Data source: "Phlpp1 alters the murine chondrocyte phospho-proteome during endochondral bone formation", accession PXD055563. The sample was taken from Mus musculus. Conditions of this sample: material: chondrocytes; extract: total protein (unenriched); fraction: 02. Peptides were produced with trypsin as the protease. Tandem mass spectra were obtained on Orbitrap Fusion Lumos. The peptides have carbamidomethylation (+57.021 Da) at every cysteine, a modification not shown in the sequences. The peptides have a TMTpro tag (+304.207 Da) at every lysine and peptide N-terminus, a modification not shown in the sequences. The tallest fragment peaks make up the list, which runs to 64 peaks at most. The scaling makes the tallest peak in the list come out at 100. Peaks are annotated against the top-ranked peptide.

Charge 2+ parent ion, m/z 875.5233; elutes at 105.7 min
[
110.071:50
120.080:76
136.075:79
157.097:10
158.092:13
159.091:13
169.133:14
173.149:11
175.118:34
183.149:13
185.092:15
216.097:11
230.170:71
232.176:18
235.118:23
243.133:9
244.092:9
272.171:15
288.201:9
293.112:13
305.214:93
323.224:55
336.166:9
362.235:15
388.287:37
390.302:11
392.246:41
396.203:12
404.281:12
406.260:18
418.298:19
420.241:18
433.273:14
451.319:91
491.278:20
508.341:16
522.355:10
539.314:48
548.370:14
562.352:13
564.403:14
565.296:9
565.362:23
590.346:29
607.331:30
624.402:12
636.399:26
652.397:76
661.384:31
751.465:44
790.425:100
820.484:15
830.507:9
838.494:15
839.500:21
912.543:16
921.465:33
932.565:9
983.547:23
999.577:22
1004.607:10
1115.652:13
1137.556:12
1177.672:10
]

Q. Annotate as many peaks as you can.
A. y1 +K = 451.319, y2 +N = 565.362, y3 +A = 636.399, y5 +YI = 912.543, y6 +S = 999.577, b1 +S = 392.246, b2 +F = 539.314, b3 +L = 652.397, b4 +V = 751.465, b5 +S = 838.494, b5-H2O = 820.484, b6-H2O = 983.547, a3 = 624.402, imm(F) = 120.080, imm(Y) = 136.075, cleaved tag = 305.214

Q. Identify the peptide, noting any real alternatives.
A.
- SFLVSYIANK, 99%

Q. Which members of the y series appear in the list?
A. y1, y2, y3, y5 and y6.

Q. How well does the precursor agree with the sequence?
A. Calculation gives m/z 875.5234, hence an error of -0.1 ppm.

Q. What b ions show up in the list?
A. b1, b2, b3, b4 and b5.

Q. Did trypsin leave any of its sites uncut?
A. There are none.